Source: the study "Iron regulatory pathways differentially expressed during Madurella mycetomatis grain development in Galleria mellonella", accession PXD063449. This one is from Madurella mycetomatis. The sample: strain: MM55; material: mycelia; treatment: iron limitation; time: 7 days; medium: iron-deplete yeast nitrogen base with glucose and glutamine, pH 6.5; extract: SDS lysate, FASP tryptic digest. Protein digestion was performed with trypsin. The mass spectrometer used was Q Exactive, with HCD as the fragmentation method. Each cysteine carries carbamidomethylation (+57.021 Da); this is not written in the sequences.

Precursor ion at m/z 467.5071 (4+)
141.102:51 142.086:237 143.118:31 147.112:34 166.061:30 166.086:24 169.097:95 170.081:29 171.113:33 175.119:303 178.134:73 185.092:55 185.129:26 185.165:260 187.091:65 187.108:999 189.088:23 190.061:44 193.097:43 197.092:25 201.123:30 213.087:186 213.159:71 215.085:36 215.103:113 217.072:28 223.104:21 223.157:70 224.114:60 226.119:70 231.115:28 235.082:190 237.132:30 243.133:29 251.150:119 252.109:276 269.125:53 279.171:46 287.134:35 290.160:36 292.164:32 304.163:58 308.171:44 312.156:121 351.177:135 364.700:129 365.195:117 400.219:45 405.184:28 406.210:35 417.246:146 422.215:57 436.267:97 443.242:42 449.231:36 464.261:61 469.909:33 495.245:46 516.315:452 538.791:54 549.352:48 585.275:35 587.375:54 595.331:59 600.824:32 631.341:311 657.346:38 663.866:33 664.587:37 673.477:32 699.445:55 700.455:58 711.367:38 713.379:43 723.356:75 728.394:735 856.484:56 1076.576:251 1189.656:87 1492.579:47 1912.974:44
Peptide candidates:
1. DVLVNHLGYKPDVLER, probability 0.99
Formula: C84H135N23O25
Mass error: -0.3 ppm
Share of listed intensity explained: 72%
Bonds covered: 11 of 15
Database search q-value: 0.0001
Protein match: Glutamate pyruvate transaminase (MMYC01_200025, A0A150ASR7)
Location: 88-103
Protein's organism: Madurella mycetomatis
Observed mass: 1865.999 Da
Explained peaks:
187.108 → a2
728.394 → y6
516.315 → y4
631.341 → y5
175.119 → y1
252.109 → int(NH)
185.165 → int(VL-CO)
1076.576 → y9
213.087 → int(PD)
417.246 → y3
351.177 → int(VNH)
364.700 → y6 2+
312.156 → int(PDV)
251.150 → int(HL)
365.195 → int(NHL)
215.103 → b2
1189.656 → y10
213.159 → int(VL)
223.157 → int(HL-CO)
464.261 → int(LVNH)
224.114 → int(NH-CO)
595.331 → y10 2+
304.163 → y2
422.215 → int(NHLG)
856.484 → y7
185.092 → int(PD-CO)
538.791 → y9 2+
400.219 → y3-NH3
308.171 → int(HLG)
711.367 → y6-NH3
287.134 → y2-NH3
663.866 → y11 2+
171.113 → int(LG)
292.164 → int(YK)
143.118 → int(LG-CO)
243.133 → int(LE)
197.092 → b2-H2O